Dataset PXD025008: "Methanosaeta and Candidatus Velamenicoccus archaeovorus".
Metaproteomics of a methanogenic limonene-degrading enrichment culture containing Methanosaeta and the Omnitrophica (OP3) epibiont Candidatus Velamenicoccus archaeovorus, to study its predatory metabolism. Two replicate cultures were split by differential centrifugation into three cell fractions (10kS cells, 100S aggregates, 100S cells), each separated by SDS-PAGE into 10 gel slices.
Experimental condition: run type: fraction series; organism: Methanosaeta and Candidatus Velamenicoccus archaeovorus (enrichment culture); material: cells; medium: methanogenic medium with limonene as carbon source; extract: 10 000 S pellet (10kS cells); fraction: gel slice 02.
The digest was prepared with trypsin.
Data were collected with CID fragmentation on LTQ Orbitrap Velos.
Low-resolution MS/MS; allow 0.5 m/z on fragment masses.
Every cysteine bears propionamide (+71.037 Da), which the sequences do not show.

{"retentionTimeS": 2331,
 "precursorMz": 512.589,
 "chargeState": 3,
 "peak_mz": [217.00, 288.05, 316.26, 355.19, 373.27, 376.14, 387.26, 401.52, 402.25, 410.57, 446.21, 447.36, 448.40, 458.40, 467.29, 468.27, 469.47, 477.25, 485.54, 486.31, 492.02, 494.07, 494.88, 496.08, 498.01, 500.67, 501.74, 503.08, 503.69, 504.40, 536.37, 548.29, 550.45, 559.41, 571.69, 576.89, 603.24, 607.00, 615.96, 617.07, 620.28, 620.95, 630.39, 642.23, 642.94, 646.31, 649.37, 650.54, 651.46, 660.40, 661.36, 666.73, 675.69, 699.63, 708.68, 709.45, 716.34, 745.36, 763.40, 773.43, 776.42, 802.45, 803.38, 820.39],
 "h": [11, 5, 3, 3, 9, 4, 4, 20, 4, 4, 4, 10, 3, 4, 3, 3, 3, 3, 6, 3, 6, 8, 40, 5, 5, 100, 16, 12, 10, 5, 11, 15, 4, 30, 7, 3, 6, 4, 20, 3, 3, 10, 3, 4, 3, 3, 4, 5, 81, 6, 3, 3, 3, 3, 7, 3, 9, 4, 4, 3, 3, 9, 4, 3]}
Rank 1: TDALDSLGNTTAATGK
Match confidence: 0.99
Chemical formula: C62H106N18O27 | Theoretical neutral mass: 1534.7475 Da | Explained intensity: 42% | Bonds covered: 8 of 15
Peak annotations: y14-H2O^2 (651.46); b10^2 (494.88); y12-H2O^2 (559.41); y6 (548.29); b2 (217.00); b11-H2O^2 (536.37); y5 (447.36); y8-H2O^2 or a4 (373.27); b7 (716.34); b6 (603.24); y14^2 (660.40); y4 (376.14); y7 (649.37); y8 (763.40); y9 (820.39); y5 13C (448.40); b8 (773.43); y10^2 (467.29)